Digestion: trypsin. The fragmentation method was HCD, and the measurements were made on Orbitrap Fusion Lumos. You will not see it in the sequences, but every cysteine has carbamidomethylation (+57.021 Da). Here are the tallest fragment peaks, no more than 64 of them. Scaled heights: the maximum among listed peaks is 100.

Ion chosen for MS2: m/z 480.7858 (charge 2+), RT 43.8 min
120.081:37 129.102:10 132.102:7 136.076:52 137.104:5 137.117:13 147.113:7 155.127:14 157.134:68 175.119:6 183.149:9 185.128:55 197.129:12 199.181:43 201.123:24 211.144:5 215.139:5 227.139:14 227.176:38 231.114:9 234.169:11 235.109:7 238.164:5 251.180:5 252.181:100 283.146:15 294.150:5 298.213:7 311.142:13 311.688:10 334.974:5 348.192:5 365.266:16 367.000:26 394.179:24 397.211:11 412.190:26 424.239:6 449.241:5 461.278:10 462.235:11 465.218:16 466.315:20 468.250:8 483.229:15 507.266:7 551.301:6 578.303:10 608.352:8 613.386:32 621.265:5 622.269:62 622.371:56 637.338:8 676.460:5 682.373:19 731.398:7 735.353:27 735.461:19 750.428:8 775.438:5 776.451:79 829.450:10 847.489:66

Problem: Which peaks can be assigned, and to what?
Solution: imm F 120.081; imm Y 136.076; y1-H2O 137.117; y1 155.127; a2 157.134; internal LP-CO 183.149; b2 185.128; internal TL-H2O 197.129; internal LP 211.144; internal TL 215.139; y2-H2O 234.169; internal AY 235.109; y2 252.181; internal YF-CO 283.146; internal YF 311.142; b3 348.192; y3 365.266; internal YFT-H2O 394.179; internal YFT 412.190; y7++ 424.239; y4 466.315; internal AYFT 483.229; b5-H2O 578.303; y5 613.386; y6 776.451; y7 847.489

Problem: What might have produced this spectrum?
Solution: IAYFTLPK[Label:13C(6)15N(2)]
P(correct): 99%

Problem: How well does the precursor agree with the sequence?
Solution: Theory gives m/z 480.7859; the error is then -0.1 ppm.

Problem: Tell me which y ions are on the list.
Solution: y1, y2, y3, y4, y5, y6 and y7.

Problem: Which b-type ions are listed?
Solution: b2 and b3.

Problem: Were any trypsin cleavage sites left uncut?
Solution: No missed sites.